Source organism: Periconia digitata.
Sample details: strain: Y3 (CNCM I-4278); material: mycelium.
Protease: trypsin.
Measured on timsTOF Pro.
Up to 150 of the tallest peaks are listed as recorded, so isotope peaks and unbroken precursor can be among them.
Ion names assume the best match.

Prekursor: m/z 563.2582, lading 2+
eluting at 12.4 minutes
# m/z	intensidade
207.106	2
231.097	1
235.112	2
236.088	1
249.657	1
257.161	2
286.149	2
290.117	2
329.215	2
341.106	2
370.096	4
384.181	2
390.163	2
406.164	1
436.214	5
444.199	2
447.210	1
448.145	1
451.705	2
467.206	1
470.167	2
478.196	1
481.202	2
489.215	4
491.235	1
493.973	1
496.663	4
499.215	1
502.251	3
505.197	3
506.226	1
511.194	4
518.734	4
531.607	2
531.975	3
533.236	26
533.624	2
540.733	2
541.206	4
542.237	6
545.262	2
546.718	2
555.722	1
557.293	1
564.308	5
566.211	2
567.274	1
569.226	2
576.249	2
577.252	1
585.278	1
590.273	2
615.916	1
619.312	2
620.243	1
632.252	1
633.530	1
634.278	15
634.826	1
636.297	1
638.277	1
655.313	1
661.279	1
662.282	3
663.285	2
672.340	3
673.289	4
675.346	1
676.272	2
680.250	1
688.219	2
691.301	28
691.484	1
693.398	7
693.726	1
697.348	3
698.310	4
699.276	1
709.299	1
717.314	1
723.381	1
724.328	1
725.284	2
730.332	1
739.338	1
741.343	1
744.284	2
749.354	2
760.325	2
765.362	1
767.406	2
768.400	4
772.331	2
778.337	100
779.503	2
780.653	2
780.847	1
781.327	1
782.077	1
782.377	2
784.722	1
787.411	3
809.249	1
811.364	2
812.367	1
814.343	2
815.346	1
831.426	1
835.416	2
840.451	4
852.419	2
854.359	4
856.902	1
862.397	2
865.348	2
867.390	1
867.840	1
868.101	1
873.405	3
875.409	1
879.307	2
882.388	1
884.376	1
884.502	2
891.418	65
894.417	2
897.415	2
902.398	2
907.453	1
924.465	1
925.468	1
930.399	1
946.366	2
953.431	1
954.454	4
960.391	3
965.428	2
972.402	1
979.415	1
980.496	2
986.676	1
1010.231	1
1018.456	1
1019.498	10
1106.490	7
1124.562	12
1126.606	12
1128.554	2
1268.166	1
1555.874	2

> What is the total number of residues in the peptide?
10 residues.

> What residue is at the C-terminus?
Lysine, K.

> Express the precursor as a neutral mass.
Taking the proton mass 1.00728 off the m/z and then multiplying by 2 gives 1124.502 Da.

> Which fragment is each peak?
533.236 is y4; 634.278 is y5; 691.301 is y6; 778.337 is y7; 891.418 is y8; 979.415 is b9; 290.117 is y2-NH3; 673.289 is y6-H2O; 760.325 is y7-H2O; 873.405 is y8-H2O; 518.734 is y9-H2O²⁺

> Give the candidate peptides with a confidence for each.
AYLSGTPEC(cam)K, 99%